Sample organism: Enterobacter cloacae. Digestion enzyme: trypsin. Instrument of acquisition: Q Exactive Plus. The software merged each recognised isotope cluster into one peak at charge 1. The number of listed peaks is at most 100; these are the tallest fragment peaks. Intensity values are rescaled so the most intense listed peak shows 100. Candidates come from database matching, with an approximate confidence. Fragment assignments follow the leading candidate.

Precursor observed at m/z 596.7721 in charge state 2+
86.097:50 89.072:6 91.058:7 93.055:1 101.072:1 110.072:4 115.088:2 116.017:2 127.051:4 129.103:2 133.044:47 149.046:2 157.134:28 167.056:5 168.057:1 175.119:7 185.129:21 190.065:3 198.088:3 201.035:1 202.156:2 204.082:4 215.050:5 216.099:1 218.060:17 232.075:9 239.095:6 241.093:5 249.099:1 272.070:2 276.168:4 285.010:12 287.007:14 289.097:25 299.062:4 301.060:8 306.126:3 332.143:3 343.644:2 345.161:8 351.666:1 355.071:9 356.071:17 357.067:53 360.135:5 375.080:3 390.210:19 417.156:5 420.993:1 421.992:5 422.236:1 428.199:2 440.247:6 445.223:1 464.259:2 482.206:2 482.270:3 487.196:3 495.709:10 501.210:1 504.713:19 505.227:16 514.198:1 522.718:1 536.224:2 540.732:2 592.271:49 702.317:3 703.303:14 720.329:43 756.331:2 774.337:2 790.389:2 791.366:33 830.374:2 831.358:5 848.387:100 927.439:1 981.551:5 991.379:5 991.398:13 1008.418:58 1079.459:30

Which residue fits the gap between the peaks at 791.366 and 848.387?
Observed 57.021, residue mass 57.021, matched to glycine (G).

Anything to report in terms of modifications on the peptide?
Yes. To report: carbamidomethylation on C3.

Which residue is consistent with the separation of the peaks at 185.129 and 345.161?
Measured gap 160.032 versus residue mass 160.031: a match to cysteine (C) with carbamidomethylation.

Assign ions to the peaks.
imm. L/I = 86.097; imm. Q = 101.072; imm. C(cam) = 133.044; a2 = 157.134; y1 = 175.119; b2 = 185.129; int. C[+57.0215]G-CO = 190.065; int. QS-H2O = 198.088; int. AC[+57.0215]-CO = 204.082; int. QS = 216.099; int. C[+57.0215]G = 218.060; int. AC[+57.0215] = 232.075; y2 = 276.168; int. AC[+57.0215]G = 289.097; b3 = 345.161; y6-H2O^2 = 351.666; int. AC[+57.0215]GA = 360.135; y3 = 390.210; int. C[+57.0215]GAQ = 417.156; y9-H2O^2 = 495.709; y9^2 = 504.713; y5 = 592.271; y6-H2O = 702.317; y6-NH3 = 703.303; y6 = 720.329; y7-NH3 = 774.337; y7 = 791.366; y8-H2O = 830.374; y8-NH3 = 831.358; y8 = 848.387; y9-NH3 = 991.398; y9 = 1008.418; y10 = 1079.459

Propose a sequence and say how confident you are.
{"IAC[+57.0215]GAQSDNTR": "99%"}